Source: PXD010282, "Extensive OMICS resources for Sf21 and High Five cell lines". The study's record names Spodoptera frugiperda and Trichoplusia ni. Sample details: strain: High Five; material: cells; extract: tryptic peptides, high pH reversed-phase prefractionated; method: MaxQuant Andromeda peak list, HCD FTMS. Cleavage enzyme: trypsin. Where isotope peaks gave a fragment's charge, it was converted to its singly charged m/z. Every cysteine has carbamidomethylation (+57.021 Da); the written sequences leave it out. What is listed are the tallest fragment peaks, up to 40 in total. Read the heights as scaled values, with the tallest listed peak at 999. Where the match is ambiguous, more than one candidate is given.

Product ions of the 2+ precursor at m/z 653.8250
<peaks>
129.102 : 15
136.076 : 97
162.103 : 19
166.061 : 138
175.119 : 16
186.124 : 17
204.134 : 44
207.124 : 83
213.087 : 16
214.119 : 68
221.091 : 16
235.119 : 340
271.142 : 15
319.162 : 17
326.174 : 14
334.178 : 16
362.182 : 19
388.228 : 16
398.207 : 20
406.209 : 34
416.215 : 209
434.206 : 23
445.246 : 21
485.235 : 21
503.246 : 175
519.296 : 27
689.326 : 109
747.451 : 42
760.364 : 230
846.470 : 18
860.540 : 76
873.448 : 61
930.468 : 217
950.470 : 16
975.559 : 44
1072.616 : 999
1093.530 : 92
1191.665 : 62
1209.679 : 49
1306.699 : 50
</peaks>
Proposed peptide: GGVYGIAWSPDGK [0.99]
Mass error: +0.1 ppm | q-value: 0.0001 | Measured neutral mass: 1305.635 Da
Matched peaks: 204.134 [y2], 319.162 [y3], 416.215 [y4], 503.246 [y5], 689.326 [y6], 760.364 [y7], 873.448 [y8], 930.468 [y9], 1093.530 [y10], 214.119 [b3], 434.206 [b5], 129.102 [y1-H2O], 398.207 [y4-H2O], 485.235 [y5-H2O], 186.124 [a3], 406.209 [a5], 334.178 [YGI internal], 136.076 [Y immonium]